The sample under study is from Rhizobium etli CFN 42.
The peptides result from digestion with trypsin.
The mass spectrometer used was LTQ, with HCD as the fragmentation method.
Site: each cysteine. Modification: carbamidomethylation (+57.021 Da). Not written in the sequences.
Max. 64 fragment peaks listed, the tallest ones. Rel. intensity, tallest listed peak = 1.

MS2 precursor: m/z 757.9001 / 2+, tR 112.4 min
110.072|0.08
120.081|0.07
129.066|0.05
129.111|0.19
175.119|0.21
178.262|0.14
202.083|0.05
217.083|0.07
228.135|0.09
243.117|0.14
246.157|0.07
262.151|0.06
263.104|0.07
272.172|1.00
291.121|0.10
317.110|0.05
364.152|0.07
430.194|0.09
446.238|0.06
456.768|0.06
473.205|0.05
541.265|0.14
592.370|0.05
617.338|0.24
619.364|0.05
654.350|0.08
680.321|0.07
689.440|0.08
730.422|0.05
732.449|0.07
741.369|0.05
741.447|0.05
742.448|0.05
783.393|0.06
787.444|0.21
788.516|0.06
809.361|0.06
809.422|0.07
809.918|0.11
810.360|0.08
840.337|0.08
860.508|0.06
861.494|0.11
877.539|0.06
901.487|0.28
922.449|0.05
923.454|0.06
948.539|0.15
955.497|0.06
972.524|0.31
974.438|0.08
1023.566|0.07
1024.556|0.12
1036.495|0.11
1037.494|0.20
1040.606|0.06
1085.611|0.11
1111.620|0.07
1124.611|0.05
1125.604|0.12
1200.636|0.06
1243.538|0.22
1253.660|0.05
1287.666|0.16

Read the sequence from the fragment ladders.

With m/z 757.9001 and charge 2+, the precursor has a neutral mass of 1513.786 Da.

y-ion series, C-terminus onward, starting at 19.018 (water plus a proton):
y1 175.119: +156.101 = R
y2 262.151: +87.032 = S
y ion 617.338: +355.187 = an unassigned stretch
y ion 730.422: +113.084 = L/I
y ion 787.444: +57.022 = G
y ion 901.487: +114.043 = N
y ion 972.524: +71.037 = A
y ion 1085.611: +113.087 = L/I
y ion 1200.636: +115.025 = D
y ion 1287.666: +87.030 = S
Step from the final y ion to the whole peptide (MH+): 227.13 = possibly A + R, or L/I + N, or Q + V (order not shown)

b series, N-terminal residue first, counted from a proton (1.007):
b2 228.135: +227.128 = possibly A + R, or L/I + N, or Q + V (order not shown)
b4 430.194: +202.059 = possibly A + M, or D + S (order not shown)
b ion 1253.660: +823.466 = an unassigned stretch
From the last b ion up to MH+ less water: 243.12 = possibly D + K, or R + S (order not shown)

From these steps alone: {227.128}SDLANGL{355.187}SR. L is written for L/I.

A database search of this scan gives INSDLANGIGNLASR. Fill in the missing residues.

IN weighs 227.127, for the gap of 227.128.
GNLA weighs 355.186, for the gap of 355.187.
Calculated mass 1513.785 Da; observed 1513.786 Da.

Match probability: 0.99
Labelled peaks: 175.119: y1, 262.151: y2, 617.338: y6, 730.422: y7, 787.444: y8, 901.487: y9, 972.524: y10, 1085.611: y11, 1200.636: y12, 1287.666: y13, 228.135: b2, 430.194: b4, 1253.660: b13, 317.110: int(NSD)